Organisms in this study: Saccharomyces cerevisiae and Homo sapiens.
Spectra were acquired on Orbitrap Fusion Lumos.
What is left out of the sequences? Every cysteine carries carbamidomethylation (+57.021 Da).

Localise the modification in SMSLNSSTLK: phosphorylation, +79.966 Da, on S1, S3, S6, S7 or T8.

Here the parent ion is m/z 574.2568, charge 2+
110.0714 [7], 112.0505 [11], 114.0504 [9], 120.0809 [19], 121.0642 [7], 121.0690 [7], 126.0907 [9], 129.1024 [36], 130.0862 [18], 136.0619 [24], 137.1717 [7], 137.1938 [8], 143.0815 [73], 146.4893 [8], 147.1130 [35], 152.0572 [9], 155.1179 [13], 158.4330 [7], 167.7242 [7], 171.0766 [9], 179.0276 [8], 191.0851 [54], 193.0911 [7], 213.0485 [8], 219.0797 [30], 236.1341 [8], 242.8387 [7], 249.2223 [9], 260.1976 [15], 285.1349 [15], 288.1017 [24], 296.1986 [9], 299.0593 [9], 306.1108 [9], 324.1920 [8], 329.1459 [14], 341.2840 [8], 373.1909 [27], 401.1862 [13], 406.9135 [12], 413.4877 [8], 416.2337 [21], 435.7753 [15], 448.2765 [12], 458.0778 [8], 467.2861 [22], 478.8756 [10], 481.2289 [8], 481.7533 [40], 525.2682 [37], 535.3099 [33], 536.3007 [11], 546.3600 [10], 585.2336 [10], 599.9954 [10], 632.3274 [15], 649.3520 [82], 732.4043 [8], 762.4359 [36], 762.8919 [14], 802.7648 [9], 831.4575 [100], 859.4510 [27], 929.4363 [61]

Site: S3. Peptide: SMS(ph)LNSSTLK. Evidence: b2 at 219.0797 and y8 at 929.4363. Fits S3. Does not fit S1. The ions y5 at 535.3099, y6 at 649.3520 and y7 at 762.4359 fit S3 and not S6. Supporting ion data: y5 at 535.3099, y6 at 649.3520 and y7 at 762.4359. Fit: S3, not S7.

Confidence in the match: 0.99
Ions assigned: y1-H2O = 129.1024; y1-NH3 = 130.0862; y1 = 147.1130; a2 = 191.0851; b2 = 219.0797; y2 = 260.1976; b3-H3PO4 = 288.1017; b4-H3PO4 = 401.1862; y8-H3PO4²⁺ = 416.2337; y4 = 448.2765; y9-H3PO4²⁺ = 481.7533; p-H3PO4²⁺ = 525.2682; y5 = 535.3099; y6-NH3 = 632.3274; y6 = 649.3520; y7 = 762.4359; y8-H3PO4 = 831.4575; y8 = 929.4363